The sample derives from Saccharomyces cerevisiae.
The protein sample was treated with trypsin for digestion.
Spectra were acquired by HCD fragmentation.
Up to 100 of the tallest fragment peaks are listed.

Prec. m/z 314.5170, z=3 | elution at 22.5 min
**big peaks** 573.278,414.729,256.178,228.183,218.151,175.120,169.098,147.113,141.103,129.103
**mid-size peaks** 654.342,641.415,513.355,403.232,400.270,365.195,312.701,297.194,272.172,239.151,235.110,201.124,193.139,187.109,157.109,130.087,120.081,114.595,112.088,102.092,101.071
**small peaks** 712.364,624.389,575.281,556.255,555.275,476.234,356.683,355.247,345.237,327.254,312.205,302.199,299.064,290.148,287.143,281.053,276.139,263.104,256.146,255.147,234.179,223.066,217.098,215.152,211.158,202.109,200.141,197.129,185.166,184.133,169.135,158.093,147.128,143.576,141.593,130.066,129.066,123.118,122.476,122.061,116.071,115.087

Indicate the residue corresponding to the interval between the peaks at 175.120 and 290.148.
Subtraction gives 115.028, which matches the residue mass of aspartate (D) (115.027).

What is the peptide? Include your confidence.
LVRPWDR (0.99)

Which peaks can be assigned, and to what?
| m/z | ion |
|---|---|
| 414.73 | y6^2 |
| 175.12 | y1 |
| 573.28 | y4 |
| 365.20 | y5^2 |
| 157.11 | y1-H2O |
| 112.09 | Imm-R-NH3 |
| 290.15 | y2 |
| 158.09 | y1-NH3 |
| 356.68 | y5-NH3^2 |
| 185.17 | a2 |
| 555.28 | y4-H2O |
| 287.14 | y4^2 |
| 556.26 | y4-NH3 |

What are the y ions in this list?
y1, y2, y4, y5 and y6.

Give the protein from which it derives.
Mitochondrial intermediate peptidase (OCT1, P35999), residues 394 to 400.

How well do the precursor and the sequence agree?
+5.2 ppm, based on a calculated m/z of 314.5154.